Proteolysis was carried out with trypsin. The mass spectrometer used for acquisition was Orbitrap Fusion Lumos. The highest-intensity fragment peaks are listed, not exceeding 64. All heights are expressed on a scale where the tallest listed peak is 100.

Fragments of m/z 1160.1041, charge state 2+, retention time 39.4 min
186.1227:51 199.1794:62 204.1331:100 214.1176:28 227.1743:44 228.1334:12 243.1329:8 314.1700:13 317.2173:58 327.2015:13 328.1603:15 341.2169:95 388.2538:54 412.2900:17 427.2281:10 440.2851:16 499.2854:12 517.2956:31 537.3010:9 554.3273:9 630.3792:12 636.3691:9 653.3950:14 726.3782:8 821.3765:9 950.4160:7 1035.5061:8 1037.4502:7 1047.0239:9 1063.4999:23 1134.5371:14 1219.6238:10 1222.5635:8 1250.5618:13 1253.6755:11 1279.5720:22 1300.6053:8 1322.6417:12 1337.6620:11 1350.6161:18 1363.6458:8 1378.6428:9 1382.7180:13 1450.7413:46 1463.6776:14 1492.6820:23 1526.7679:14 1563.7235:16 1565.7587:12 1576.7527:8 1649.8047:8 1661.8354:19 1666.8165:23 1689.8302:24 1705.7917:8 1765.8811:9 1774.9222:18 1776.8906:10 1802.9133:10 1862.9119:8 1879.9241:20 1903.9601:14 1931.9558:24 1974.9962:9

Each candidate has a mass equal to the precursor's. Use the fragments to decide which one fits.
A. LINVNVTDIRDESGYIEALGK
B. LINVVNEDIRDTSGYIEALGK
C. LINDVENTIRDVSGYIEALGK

A fits best.

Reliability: 99%
Explained peaks: 186.1227: y2-18, 199.1794: a2, 204.1331: y2, 214.1176: int. NV, 227.1743: b2, 228.1334: int. IN, 243.1329: int. IE, 314.1700: int. IEA, 317.2173: y3, 327.2015: int. INV, 328.1603: int. NVN, 341.2169: b3, 388.2538: y4, 412.2900: a4, 427.2281: int. NVNV, 440.2851: b4, 499.2854: y5-18, 517.2956: y5, 537.3010: b5-17, 554.3273: b5, 630.3792: y6, 636.3691: b6-17, 653.3950: b6, 726.3782: b13-18(2+), 1047.0239: y19(2+), 1253.6755: b11, 1337.6620: y12, 1382.7180: b12, 1450.7413: y13, 1526.7679: b14, 1565.7587: y14, 1649.8047: y15-17, 1661.8354: a15, 1666.8165: y15, 1689.8302: b15, 1765.8811: y16, 1774.9222: a16, 1802.9133: b16, 1862.9119: y17-17, 1879.9241: y17, 1903.9601: a17, 1931.9558: b17